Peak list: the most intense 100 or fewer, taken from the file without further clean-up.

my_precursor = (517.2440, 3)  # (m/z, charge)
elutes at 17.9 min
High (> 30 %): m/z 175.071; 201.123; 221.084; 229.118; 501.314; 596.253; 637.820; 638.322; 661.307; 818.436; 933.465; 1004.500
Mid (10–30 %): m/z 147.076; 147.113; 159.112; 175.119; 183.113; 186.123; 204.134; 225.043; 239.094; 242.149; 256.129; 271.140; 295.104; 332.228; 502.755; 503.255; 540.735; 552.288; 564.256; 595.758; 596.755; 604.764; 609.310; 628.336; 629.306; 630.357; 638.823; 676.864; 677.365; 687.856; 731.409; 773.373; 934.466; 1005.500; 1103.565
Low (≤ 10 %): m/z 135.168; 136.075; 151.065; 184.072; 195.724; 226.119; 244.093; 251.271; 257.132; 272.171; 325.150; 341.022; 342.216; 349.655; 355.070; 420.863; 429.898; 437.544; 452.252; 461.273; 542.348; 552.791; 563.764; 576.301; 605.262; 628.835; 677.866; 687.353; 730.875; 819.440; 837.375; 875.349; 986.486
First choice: DLIQDQNM(ox)DEKGK, very strong, 99%
Mods: oxidation on M8 | Formula: C62H104N18O26S | Explained intensity: 27% | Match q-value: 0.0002 | From protein: Pinin (PNN, Q9H307) | Residues: 127-139 | Organism: Homo sapiens | Observed mass: 1548.710 Da
Interpreted peaks: 201.12 = a(2), 229.12 = b(2), 596.25 = y(10)-NH3++, 661.31 = y(11)++, 604.76 = y(10)++, 595.76 = y(10)-H2O++, 629.31 = y(11)-CH4SO++, 186.12 = y(2)-H2O, 204.13 = y(2), 596.76 = y(10)-NH3++ isotope, 332.23 = y(3), 147.11 = y(1), 540.74 = y(9)++, 773.37 = y(7)-CH4SO, 605.26 = y(10)++ isotope, 837.38 = y(7), 461.27 = y(4), 576.30 = y(5), 452.25 = b(4)-H2O

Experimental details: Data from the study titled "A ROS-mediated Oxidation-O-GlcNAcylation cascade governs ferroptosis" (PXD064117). The sample was prepared from Homo sapiens. Conditions of this sample: material: gel band of OGT protein; extract: SDS-PAGE in-gel trypsin digest. Digestion: trypsin. Mass spectrometer: Orbitrap Fusion Lumos. Fragmentation method: HCD.